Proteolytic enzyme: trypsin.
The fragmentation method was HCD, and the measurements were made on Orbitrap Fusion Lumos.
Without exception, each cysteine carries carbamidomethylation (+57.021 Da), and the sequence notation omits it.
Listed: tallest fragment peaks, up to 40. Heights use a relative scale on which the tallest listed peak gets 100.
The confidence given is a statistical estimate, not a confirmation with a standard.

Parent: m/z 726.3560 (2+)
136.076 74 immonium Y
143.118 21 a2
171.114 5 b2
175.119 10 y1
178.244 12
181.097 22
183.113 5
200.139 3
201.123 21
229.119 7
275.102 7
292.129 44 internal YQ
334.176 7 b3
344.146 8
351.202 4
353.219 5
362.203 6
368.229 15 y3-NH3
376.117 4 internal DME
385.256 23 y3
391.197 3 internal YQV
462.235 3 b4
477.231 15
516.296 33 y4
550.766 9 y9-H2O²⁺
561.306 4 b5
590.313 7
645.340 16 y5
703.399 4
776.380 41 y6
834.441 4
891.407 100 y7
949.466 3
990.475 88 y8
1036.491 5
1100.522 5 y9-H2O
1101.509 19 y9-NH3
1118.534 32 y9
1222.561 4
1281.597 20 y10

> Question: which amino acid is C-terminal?
Arginine, written R.

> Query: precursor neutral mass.
In daltons, 1450.697, from (m/z − 1.00728) × 2.

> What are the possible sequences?
GIYQVDMEMPIR
ID confidence: 0.99
Probably mixed in: DLDASDMLIDGASK/2 at m/z 725.84, with 229.119 [b2]; 344.146 [b3]; 362.203 [y4]; 477.231 [y5]; 590.313 [y6]; 703.399 [y7]; 834.441 [y8]; 949.466 [y9]; 1222.561 [y12]